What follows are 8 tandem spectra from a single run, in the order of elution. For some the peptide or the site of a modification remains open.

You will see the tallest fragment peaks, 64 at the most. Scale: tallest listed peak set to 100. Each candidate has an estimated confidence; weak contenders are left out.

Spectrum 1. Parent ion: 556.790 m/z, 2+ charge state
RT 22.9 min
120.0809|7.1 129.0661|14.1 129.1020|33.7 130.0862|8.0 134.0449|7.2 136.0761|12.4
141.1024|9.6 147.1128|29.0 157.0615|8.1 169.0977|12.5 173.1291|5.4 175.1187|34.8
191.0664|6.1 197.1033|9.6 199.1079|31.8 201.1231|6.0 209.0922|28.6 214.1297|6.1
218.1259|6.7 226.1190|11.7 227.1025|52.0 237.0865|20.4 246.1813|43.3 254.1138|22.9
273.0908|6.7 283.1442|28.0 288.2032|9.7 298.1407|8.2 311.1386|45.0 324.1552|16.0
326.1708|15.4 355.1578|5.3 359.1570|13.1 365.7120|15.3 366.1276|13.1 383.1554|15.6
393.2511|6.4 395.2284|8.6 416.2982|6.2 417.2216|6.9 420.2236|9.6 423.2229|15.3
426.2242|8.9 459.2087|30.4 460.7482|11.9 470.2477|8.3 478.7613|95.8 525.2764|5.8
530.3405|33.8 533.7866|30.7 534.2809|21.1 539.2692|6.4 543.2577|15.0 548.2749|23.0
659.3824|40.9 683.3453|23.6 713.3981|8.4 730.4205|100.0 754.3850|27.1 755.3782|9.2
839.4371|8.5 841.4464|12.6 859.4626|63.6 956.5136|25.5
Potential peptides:
  (fo)-QPEAENKIR - 0.85
Elemental formula: C46H77N15O17; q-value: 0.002; Neutral mass: 1111.565 Da
Fragment matches:
120.0809|7.1 [n/a] 129.0661|14.1 [a1+] 129.1020|33.7 [n/a] 130.0862|8.0 [n/a] 134.0449|7.2 [n/a] 136.0761|12.4 [n/a]
141.1024|9.6 [n/a] 147.1128|29.0 [n/a] 157.0615|8.1 [b1+] 169.0977|12.5 [n/a] 173.1291|5.4 [n/a] 175.1187|34.8 [y1+]
191.0664|6.1 [n/a] 197.1033|9.6 [n/a] 199.1079|31.8 [int. PE-CO] 201.1231|6.0 [n/a] 209.0922|28.6 [int. PE-H2O] 214.1297|6.1 [n/a]
218.1259|6.7 [n/a] 226.1190|11.7 [a2+] 227.1025|52.0 [int. PE] 237.0865|20.4 [b2-NH3+] 246.1813|43.3 [n/a] 254.1138|22.9 [b2+]
273.0908|6.7 [n/a] 283.1442|28.0 [n/a] 288.2032|9.7 [y2+] 298.1407|8.2 [int. PEA] 311.1386|45.0 [n/a] 324.1552|16.0 [n/a]
326.1708|15.4 [n/a] 355.1578|5.3 [a3+] 359.1570|13.1 [n/a] 365.7120|15.3 [y6++] 366.1276|13.1 [b3-NH3+] 383.1554|15.6 [b3+]
393.2511|6.4 [n/a] 395.2284|8.6 [n/a] 416.2982|6.2 [y3+] 417.2216|6.9 [n/a] 420.2236|9.6 [n/a] 423.2229|15.3 [n/a]
426.2242|8.9 [n/a] 459.2087|30.4 [n/a] 460.7482|11.9 [n/a] 470.2477|8.3 [y8-NH3++] 478.7613|95.8 [y8++] 525.2764|5.8 [n/a]
530.3405|33.8 [y4+] 533.7866|30.7 [n/a] 534.2809|21.1 [n/a] 539.2692|6.4 [n/a] 543.2577|15.0 [n/a] 548.2749|23.0 [precursor-NH3++]
659.3824|40.9 [y5+] 683.3453|23.6 [n/a] 713.3981|8.4 [y6-NH3+] 730.4205|100.0 [y6+] 754.3850|27.1 [n/a] 755.3782|9.2 [n/a]
839.4371|8.5 [n/a] 841.4464|12.6 [y7-H2O+] 859.4626|63.6 [y7+] 956.5136|25.5 [y8+]

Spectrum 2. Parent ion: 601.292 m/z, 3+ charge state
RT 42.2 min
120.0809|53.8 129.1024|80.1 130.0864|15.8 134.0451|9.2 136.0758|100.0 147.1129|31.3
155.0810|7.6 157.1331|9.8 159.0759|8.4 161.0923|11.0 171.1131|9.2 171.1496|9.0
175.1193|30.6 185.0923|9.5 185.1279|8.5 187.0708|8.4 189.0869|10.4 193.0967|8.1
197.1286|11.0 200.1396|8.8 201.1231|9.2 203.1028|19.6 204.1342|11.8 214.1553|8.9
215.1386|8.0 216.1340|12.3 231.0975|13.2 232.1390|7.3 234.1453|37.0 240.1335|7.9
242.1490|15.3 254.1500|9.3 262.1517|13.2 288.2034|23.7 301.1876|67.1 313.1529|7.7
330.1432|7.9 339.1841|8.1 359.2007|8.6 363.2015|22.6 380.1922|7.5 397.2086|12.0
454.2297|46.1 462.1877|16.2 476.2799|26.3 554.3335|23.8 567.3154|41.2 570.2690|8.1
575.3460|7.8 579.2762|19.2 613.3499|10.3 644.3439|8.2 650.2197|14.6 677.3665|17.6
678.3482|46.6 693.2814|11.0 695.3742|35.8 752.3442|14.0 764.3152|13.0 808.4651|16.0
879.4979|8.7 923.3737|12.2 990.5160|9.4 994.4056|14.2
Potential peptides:
  TEKNN(deam)GYDAIQIGYSK - 0.80
  TEKN(deam)NGYDAIQIGYSK - 0.15
Positional isomers that this scan does not fully resolve.
Neutral mass: 1800.854 Da
Fragment matches (best match):
120.0809|53.8 [n/a] 129.1024|80.1 [y1-H2O+] 130.0864|15.8 [y1-NH3+] 134.0451|9.2 [n/a] 136.0758|100.0 [imm. Y] 147.1129|31.3 [y1+]
155.0810|7.6 [n/a] 157.1331|9.8 [int. AI-CO] 159.0759|8.4 [int. DA-CO] 161.0923|11.0 [n/a] 171.1131|9.2 [int. IG] 171.1496|9.0 [n/a]
175.1193|30.6 [n/a] 185.0923|9.5 [n/a] 185.1279|8.5 [int. AI] 187.0708|8.4 [int. DA] 189.0869|10.4 [n/a] 193.0967|8.1 [n/a]
197.1286|11.0 [n/a] 200.1396|8.8 [n/a] 201.1231|9.2 [n/a] 203.1028|19.6 [a2+] 204.1342|11.8 [n/a] 214.1553|8.9 [int. IQ-CO]
215.1386|8.0 [n/a] 216.1340|12.3 [y2-H2O+] 231.0975|13.2 [b2+] 232.1390|7.3 [n/a] 234.1453|37.0 [y2+] 240.1335|7.9 [n/a]
242.1490|15.3 [int. IQ] 254.1500|9.3 [n/a] 262.1517|13.2 [n/a] 288.2034|23.7 [n/a] 301.1876|67.1 [n/a] 313.1529|7.7 [n/a]
330.1432|7.9 [n/a] 339.1841|8.1 [y6-H2O++] 359.2007|8.6 [n/a] 363.2015|22.6 [n/a] 380.1922|7.5 [n/a] 397.2086|12.0 [y3+]
454.2297|46.1 [y4+] 462.1877|16.2 [b8++] 476.2799|26.3 [n/a] 554.3335|23.8 [n/a] 567.3154|41.2 [y5+] 570.2690|8.1 [n/a]
575.3460|7.8 [n/a] 579.2762|19.2 [n/a] 613.3499|10.3 [n/a] 644.3439|8.2 [n/a] 650.2197|14.6 [n/a] 677.3665|17.6 [y6-H2O+]
678.3482|46.6 [y6-NH3+] 693.2814|11.0 [n/a] 695.3742|35.8 [y6+] 752.3442|14.0 [n/a] 764.3152|13.0 [n/a] 808.4651|16.0 [y7+]
879.4979|8.7 [y8+] 923.3737|12.2 [b8+] 990.5160|9.4 [n/a] 994.4056|14.2 [b9+]

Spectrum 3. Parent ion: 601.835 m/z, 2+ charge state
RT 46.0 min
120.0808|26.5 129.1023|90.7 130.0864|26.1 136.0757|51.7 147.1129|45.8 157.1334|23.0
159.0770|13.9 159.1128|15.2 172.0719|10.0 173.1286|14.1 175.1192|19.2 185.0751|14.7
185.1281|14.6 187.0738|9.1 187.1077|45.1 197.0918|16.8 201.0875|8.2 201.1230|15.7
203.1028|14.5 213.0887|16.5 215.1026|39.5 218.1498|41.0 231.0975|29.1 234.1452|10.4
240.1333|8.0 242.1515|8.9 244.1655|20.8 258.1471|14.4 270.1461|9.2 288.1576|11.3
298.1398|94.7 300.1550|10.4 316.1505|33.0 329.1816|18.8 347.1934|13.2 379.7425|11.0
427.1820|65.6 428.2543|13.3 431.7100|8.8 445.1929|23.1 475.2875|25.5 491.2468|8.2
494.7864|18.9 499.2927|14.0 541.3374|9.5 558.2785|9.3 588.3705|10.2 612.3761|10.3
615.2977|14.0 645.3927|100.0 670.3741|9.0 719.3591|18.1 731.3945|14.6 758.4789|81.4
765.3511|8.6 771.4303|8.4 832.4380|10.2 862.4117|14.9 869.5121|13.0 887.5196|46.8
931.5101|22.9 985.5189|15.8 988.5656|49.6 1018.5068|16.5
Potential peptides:
  (fo)-SVTELGLKEAK - 0.90
Elemental formula: C52H91N13O19; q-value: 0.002; Neutral mass: 1201.655 Da
Fragment matches:
120.0808|26.5 [n/a] 129.1023|90.7 [y1-H2O+] 130.0864|26.1 [y1-NH3+] 136.0757|51.7 [n/a] 147.1129|45.8 [y1+] 157.1334|23.0 [n/a]
159.0770|13.9 [n/a] 159.1128|15.2 [n/a] 172.0719|10.0 [n/a] 173.1286|14.1 [n/a] 175.1192|19.2 [n/a] 185.0751|14.7 [n/a]
185.1281|14.6 [n/a] 187.0738|9.1 [n/a] 187.1077|45.1 [a2+] 197.0918|16.8 [b2-H2O+] 201.0875|8.2 [int. EA] 201.1230|15.7 [y2-NH3+]
203.1028|14.5 [int. TE-CO] 213.0887|16.5 [int. TE-H2O] 215.1026|39.5 [b2+] 218.1498|41.0 [y2+] 231.0975|29.1 [int. TE] 234.1452|10.4 [n/a]
240.1333|8.0 [int. KE-H2O] 242.1515|8.9 [n/a] 244.1655|20.8 [n/a] 258.1471|14.4 [int. KE] 270.1461|9.2 [n/a] 288.1576|11.3 [a3+]
298.1398|94.7 [b3-H2O+] 300.1550|10.4 [int. ELG] 316.1505|33.0 [b3+] 329.1816|18.8 [y3-H2O+] 347.1934|13.2 [y3+] 379.7425|11.0 [y7++]
427.1820|65.6 [b4-H2O+] 428.2543|13.3 [n/a] 431.7100|8.8 [n/a] 445.1929|23.1 [b4+] 475.2875|25.5 [y4+] 491.2468|8.2 [n/a]
494.7864|18.9 [y9++] 499.2927|14.0 [n/a] 541.3374|9.5 [n/a] 558.2785|9.3 [b5+] 588.3705|10.2 [y5+] 612.3761|10.3 [n/a]
615.2977|14.0 [b6+] 645.3927|100.0 [y6+] 670.3741|9.0 [n/a] 719.3591|18.1 [n/a] 731.3945|14.6 [n/a] 758.4789|81.4 [y7+]
765.3511|8.6 [n/a] 771.4303|8.4 [n/a] 832.4380|10.2 [n/a] 862.4117|14.9 [n/a] 869.5121|13.0 [y8-H2O+] 887.5196|46.8 [y8+]
931.5101|22.9 [n/a] 985.5189|15.8 [b9+] 988.5656|49.6 [y9+] 1018.5068|16.5 [n/a]

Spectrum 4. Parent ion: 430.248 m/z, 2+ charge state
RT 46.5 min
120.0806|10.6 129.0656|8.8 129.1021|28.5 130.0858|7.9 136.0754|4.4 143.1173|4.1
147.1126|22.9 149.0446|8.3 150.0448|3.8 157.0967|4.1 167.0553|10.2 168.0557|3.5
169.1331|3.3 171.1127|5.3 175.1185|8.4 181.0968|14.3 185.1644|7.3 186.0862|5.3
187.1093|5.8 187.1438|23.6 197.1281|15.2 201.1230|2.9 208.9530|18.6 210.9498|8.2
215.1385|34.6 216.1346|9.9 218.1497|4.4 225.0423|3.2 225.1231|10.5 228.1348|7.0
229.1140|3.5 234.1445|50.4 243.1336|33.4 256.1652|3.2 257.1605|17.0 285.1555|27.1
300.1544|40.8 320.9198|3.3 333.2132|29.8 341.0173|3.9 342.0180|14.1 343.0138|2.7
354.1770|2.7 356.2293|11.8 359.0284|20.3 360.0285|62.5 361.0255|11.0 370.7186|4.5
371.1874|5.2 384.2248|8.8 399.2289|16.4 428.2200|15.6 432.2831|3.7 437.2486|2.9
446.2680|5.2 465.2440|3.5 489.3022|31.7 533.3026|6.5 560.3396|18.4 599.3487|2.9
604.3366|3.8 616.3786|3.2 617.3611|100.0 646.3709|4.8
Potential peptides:
  (fo)-TIGAGVVSK - 0.85
Elemental formula: C37H66N10O13; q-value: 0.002; Neutral mass: 858.481 Da
Fragment matches:
120.0806|10.6 [n/a] 129.0656|8.8 [int. GA] 129.1021|28.5 [y1-H2O+] 130.0858|7.9 [y1-NH3+] 136.0754|4.4 [n/a] 143.1173|4.1 [int. IG-CO]
147.1126|22.9 [y1+] 149.0446|8.3 [n/a] 150.0448|3.8 [n/a] 157.0967|4.1 [int. GV] 167.0553|10.2 [n/a] 168.0557|3.5 [n/a]
169.1331|3.3 [n/a] 171.1127|5.3 [int. IG] 175.1185|8.4 [n/a] 181.0968|14.3 [n/a] 185.1644|7.3 [n/a] 186.0862|5.3 [int. GAG]
187.1093|5.8 [int. VS] 187.1438|23.6 [n/a] 197.1281|15.2 [n/a] 201.1230|2.9 [n/a] 208.9530|18.6 [n/a] 210.9498|8.2 [n/a]
215.1385|34.6 [a2+] 216.1346|9.9 [y2-H2O+] 218.1497|4.4 [n/a] 225.0423|3.2 [n/a] 225.1231|10.5 [b2-H2O+] 228.1348|7.0 [int. AGV]
229.1140|3.5 [n/a] 234.1445|50.4 [y2+] 243.1336|33.4 [b2+] 256.1652|3.2 [int. GVV] 257.1605|17.0 [n/a] 285.1555|27.1 [int. GAGV]
300.1544|40.8 [b3+] 320.9198|3.3 [n/a] 333.2132|29.8 [y3+] 341.0173|3.9 [n/a] 342.0180|14.1 [n/a] 343.0138|2.7 [n/a]
354.1770|2.7 [n/a] 356.2293|11.8 [n/a] 359.0284|20.3 [n/a] 360.0285|62.5 [n/a] 361.0255|11.0 [n/a] 370.7186|4.5 [n/a]
371.1874|5.2 [n/a] 384.2248|8.8 [n/a] 399.2289|16.4 [n/a] 428.2200|15.6 [n/a] 432.2831|3.7 [y4+] 437.2486|2.9 [n/a]
446.2680|5.2 [n/a] 465.2440|3.5 [n/a] 489.3022|31.7 [y5+] 533.3026|6.5 [n/a] 560.3396|18.4 [y6+] 599.3487|2.9 [y7-H2O+]
604.3366|3.8 [n/a] 616.3786|3.2 [n/a] 617.3611|100.0 [y7+] 646.3709|4.8 [n/a]

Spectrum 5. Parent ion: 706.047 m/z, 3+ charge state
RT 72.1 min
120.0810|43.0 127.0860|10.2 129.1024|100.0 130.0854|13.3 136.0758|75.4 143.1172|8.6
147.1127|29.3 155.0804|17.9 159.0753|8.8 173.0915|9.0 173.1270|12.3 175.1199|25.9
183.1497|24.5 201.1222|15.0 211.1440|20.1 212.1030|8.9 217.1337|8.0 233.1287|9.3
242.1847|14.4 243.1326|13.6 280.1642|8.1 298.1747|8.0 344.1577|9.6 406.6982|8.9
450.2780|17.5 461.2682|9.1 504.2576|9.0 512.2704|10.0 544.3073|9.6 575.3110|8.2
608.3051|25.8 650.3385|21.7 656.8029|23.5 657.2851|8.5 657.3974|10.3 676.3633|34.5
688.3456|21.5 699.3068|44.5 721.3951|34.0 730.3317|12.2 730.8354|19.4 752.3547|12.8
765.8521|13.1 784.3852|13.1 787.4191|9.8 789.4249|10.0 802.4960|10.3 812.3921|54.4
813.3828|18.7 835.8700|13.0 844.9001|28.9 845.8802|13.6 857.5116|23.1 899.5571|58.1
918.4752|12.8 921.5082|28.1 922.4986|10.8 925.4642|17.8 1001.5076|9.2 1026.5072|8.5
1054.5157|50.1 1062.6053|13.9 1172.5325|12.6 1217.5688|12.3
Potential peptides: no peptide assigned
Neutral mass: 2115.119 Da

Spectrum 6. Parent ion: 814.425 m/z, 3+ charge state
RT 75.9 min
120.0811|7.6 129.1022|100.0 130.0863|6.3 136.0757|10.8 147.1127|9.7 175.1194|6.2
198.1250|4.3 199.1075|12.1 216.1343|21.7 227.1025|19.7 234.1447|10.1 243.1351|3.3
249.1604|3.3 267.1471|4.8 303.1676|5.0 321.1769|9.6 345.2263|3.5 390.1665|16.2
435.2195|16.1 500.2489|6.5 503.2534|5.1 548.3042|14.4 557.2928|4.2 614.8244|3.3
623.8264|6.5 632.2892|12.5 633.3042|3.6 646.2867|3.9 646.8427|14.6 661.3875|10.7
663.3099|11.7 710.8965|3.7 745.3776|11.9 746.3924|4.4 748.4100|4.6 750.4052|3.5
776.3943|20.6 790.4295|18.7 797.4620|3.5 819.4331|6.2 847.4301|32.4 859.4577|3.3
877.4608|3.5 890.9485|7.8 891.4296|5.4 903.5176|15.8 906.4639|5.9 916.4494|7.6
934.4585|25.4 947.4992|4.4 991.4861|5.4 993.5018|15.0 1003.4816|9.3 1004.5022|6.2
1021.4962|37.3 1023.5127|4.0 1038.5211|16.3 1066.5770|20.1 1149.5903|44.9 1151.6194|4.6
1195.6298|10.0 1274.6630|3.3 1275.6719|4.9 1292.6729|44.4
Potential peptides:
  (fo)-SIRDYLASSKPEYLEIINSSK - 0.80
Neutral mass: 2440.253 Da
Fragment matches:
120.0811|7.6 [n/a] 129.1022|100.0 [y1-H2O+] 130.0863|6.3 [y1-NH3+] 136.0757|10.8 [imm. Y] 147.1127|9.7 [y1+] 175.1194|6.2 [n/a]
198.1250|4.3 [n/a] 199.1075|12.1 [int. PE-CO] 216.1343|21.7 [y2-H2O+] 227.1025|19.7 [int. PE] 234.1447|10.1 [y2+] 243.1351|3.3 [int. LE]
249.1604|3.3 [n/a] 267.1471|4.8 [n/a] 303.1676|5.0 [y3-H2O+] 321.1769|9.6 [y3+] 345.2263|3.5 [n/a] 390.1665|16.2 [int. PEY]
435.2195|16.1 [y4+] 500.2489|6.5 [b4+] 503.2534|5.1 [int. PEYL] 548.3042|14.4 [y5+] 557.2928|4.2 [n/a] 614.8244|3.3 [b11-H2O++]
623.8264|6.5 [b11++] 632.2892|12.5 [int. PEYLE] 633.3042|3.6 [n/a] 646.2867|3.9 [b5-NH3+] 646.8427|14.6 [y11++] 661.3875|10.7 [y6+]
663.3099|11.7 [b5+] 710.8965|3.7 [n/a] 745.3776|11.9 [int. PEYLEI] 746.3924|4.4 [n/a] 748.4100|4.6 [n/a] 750.4052|3.5 [n/a]
776.3943|20.6 [b6+] 790.4295|18.7 [y7+] 797.4620|3.5 [n/a] 819.4331|6.2 [a7+] 847.4301|32.4 [b7+] 859.4577|3.3 [n/a]
877.4608|3.5 [n/a] 890.9485|7.8 [b15++] 891.4296|5.4 [n/a] 903.5176|15.8 [y8+] 906.4639|5.9 [a8+] 916.4494|7.6 [b8-H2O+]
934.4585|25.4 [b8+] 947.4992|4.4 [n/a] 991.4861|5.4 [n/a] 993.5018|15.0 [a9+] 1003.4816|9.3 [b9-H2O+] 1004.5022|6.2 [n/a]
1021.4962|37.3 [b9+] 1023.5127|4.0 [n/a] 1038.5211|16.3 [n/a] 1066.5770|20.1 [y9+] 1149.5903|44.9 [b10+] 1151.6194|4.6 [n/a]
1195.6298|10.0 [y10+] 1274.6630|3.3 [y11-H2O+] 1275.6719|4.9 [y11-H2O+ isotope] 1292.6729|44.4 [y11+]

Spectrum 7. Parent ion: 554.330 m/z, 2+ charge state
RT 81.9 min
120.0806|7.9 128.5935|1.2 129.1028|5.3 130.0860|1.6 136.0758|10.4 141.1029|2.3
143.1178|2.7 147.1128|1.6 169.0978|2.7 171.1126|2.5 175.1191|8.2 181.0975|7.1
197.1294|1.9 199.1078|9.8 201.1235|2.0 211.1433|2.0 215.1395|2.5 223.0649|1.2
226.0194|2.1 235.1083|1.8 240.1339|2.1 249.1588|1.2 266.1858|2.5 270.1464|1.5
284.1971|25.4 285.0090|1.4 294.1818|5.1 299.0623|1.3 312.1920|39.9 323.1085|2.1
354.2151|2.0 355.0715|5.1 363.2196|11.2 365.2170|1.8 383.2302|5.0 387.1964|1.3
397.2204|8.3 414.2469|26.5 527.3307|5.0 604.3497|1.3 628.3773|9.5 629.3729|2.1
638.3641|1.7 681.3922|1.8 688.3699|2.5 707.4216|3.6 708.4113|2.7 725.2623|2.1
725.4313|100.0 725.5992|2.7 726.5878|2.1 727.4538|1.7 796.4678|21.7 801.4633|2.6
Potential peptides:
  (fo)-LGLAPTIPAAR - 0.85
Elemental formula: C50H86N14O14; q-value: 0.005; Neutral mass: 1106.645 Da
Fragment matches:
120.0806|7.9 [n/a] 128.5935|1.2 [n/a] 129.1028|5.3 [n/a] 130.0860|1.6 [n/a] 136.0758|10.4 [n/a] 141.1029|2.3 [int. AP-CO]
143.1178|2.7 [n/a] 147.1128|1.6 [n/a] 169.0978|2.7 [int. AP] 171.1126|2.5 [a2+] 175.1191|8.2 [y1+] 181.0975|7.1 [b2-H2O+]
197.1294|1.9 [int. TI-H2O] 199.1078|9.8 [b2+] 201.1235|2.0 [n/a] 211.1433|2.0 [int. IP] 215.1395|2.5 [int. TI] 223.0649|1.2 [n/a]
226.0194|2.1 [n/a] 235.1083|1.8 [n/a] 240.1339|2.1 [int. PAA] 249.1588|1.2 [n/a] 266.1858|2.5 [n/a] 270.1464|1.5 [int. APT]
284.1971|25.4 [a3+] 285.0090|1.4 [n/a] 294.1818|5.1 [b3-H2O+] 299.0623|1.3 [n/a] 312.1920|39.9 [b3+] 323.1085|2.1 [n/a]
354.2151|2.0 [y7-H2O++] 355.0715|5.1 [n/a] 363.2196|11.2 [y7++] 365.2170|1.8 [b4-H2O+] 383.2302|5.0 [b4+] 387.1964|1.3 [n/a]
397.2204|8.3 [y4-NH3+] 414.2469|26.5 [y4+] 527.3307|5.0 [y5+] 604.3497|1.3 [n/a] 628.3773|9.5 [y6+] 629.3729|2.1 [n/a]
638.3641|1.7 [n/a] 681.3922|1.8 [n/a] 688.3699|2.5 [n/a] 707.4216|3.6 [y7-H2O+] 708.4113|2.7 [y7-NH3+] 725.2623|2.1 [n/a]
725.4313|100.0 [y7+] 725.5992|2.7 [n/a] 726.5878|2.1 [n/a] 727.4538|1.7 [n/a] 796.4678|21.7 [y8+] 801.4633|2.6 [n/a]

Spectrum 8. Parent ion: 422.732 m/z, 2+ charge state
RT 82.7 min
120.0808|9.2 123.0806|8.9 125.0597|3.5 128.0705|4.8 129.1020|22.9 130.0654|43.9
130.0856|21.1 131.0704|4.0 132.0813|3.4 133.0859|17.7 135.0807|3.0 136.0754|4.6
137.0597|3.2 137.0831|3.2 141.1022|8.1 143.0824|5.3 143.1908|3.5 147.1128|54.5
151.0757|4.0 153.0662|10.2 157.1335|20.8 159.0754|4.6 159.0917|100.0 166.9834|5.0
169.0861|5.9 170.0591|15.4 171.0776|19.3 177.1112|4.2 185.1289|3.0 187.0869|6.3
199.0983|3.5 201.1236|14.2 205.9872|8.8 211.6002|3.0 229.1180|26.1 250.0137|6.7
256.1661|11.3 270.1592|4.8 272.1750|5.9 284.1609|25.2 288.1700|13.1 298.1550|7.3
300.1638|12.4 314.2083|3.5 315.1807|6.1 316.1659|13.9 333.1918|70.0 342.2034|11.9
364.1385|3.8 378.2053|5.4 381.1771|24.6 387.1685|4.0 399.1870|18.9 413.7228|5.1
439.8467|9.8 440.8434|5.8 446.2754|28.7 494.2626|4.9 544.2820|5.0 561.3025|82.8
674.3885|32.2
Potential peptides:
  (fo)-AALDLWK - 0.85
Elemental formula: C40H61N9O11; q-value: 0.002; Neutral mass: 843.449 Da
Fragment matches:
120.0808|9.2 [n/a] 123.0806|8.9 [n/a] 125.0597|3.5 [n/a] 128.0705|4.8 [n/a] 129.1020|22.9 [y1-H2O+] 130.0654|43.9 [n/a]
130.0856|21.1 [y1-NH3+] 131.0704|4.0 [n/a] 132.0813|3.4 [n/a] 133.0859|17.7 [n/a] 135.0807|3.0 [n/a] 136.0754|4.6 [n/a]
137.0597|3.2 [n/a] 137.0831|3.2 [n/a] 141.1022|8.1 [n/a] 143.0824|5.3 [a2+] 143.1908|3.5 [n/a] 147.1128|54.5 [y1+]
151.0757|4.0 [n/a] 153.0662|10.2 [b2-H2O+] 157.1335|20.8 [int. AL-CO] 159.0754|4.6 [n/a] 159.0917|100.0 [imm. W] 166.9834|5.0 [n/a]
169.0861|5.9 [n/a] 170.0591|15.4 [n/a] 171.0776|19.3 [b2+] 177.1112|4.2 [n/a] 185.1289|3.0 [int. AL] 187.0869|6.3 [n/a]
199.0983|3.5 [n/a] 201.1236|14.2 [int. LD-CO] 205.9872|8.8 [n/a] 211.6002|3.0 [n/a] 229.1180|26.1 [int. LD] 250.0137|6.7 [n/a]
256.1661|11.3 [a3+] 270.1592|4.8 [n/a] 272.1750|5.9 [n/a] 284.1609|25.2 [b3+] 288.1700|13.1 [n/a] 298.1550|7.3 [n/a]
300.1638|12.4 [n/a] 314.2083|3.5 [n/a] 315.1807|6.1 [y2-H2O+] 316.1659|13.9 [y2-NH3+] 333.1918|70.0 [y2+] 342.2034|11.9 [int. LDL]
364.1385|3.8 [n/a] 378.2053|5.4 [n/a] 381.1771|24.6 [b4-H2O+] 387.1685|4.0 [n/a] 399.1870|18.9 [b4+] 413.7228|5.1 [precursor-H2O++]
439.8467|9.8 [n/a] 440.8434|5.8 [n/a] 446.2754|28.7 [y3+] 494.2626|4.9 [b5-H2O+] 544.2820|5.0 [y4-NH3+] 561.3025|82.8 [y4+]
674.3885|32.2 [y5+]

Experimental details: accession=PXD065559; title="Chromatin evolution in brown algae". The study surveys histone post-translational modifications across brown algae and an outgroup to trace chromatin evolution. Histones from fertile gametophytes of several species were profiled by mass spectrometry to identify modifications, alongside ChIP-seq and RNA-seq. Recorded for this sample: organism: Undaria pinnatifida; medium: Provasoli enriched seawater; extract: acid-extracted histones, in-gel trypsin digest; method: Orbitrap Astral, data-dependent acquisition. Proteolysis was carried out with trypsin. Fragmentation method: HCD.